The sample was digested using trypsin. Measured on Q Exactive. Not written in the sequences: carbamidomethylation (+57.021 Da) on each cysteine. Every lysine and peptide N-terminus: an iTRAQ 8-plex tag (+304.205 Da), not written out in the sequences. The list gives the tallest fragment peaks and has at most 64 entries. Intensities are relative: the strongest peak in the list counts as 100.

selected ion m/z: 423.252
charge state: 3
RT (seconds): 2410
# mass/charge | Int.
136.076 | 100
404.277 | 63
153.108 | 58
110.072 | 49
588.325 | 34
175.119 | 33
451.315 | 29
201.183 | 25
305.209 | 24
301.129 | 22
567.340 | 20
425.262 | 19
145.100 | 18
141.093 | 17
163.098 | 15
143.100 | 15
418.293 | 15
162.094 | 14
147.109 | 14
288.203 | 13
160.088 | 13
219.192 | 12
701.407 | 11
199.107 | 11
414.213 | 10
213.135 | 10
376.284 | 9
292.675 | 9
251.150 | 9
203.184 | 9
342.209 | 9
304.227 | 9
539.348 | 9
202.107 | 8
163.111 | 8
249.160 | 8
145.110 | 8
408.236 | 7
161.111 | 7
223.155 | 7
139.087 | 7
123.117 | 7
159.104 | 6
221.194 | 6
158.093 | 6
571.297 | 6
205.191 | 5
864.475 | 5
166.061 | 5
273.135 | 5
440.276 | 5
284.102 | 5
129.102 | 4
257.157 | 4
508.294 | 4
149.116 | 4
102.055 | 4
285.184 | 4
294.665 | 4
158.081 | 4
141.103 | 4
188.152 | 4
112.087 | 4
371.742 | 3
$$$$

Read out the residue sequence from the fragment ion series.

The neutral mass calculated from the precursor m/z 423.252 and charge 3+ is 1266.734 Da.

y series (read from the C-terminus; start 19.018, water plus a proton):
y1 175.119: +156.101 = R
y2 288.203: +113.084 = L/I
y3 425.262: +137.059 = H
y4 588.325: +163.063 = Y
y5 701.407: +113.082 = L/I
y6 864.475: +163.068 = Y
What remains between the final y ion and the whole peptide (MH+)? 403.27 = V with the terminal +304.21

b series, reading in from the N-terminus, initial value a proton (1.007):
b1 404.277: +403.270 = V with the terminal +304.21
b2 567.340: +163.063 = Y

The matched peptide reads VYIYHLR and has a calculated mass of 1266.739 Da. The ladders do not distinguish L from I.

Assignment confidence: confident
Peak labels:
175.12,y1 +R
288.20,y2 +L
425.26,y3 +H
213.14,y3²⁺
588.33,y4 +Y
294.67,y4²⁺
701.41,y5 +I
864.48,y6 +Y
404.28,b1 +V
567.34,b2 +Y
158.09,y1-NH3
408.24,y3-NH3
571.30,y4-NH3
376.28,a1
539.35,a2
223.16,HL-CO internal
251.15,HL internal
273.14,YH-CO internal
301.13,YH internal
414.21,IYH internal
110.07,imm H
112.09,imm R-NH3
136.08,imm Y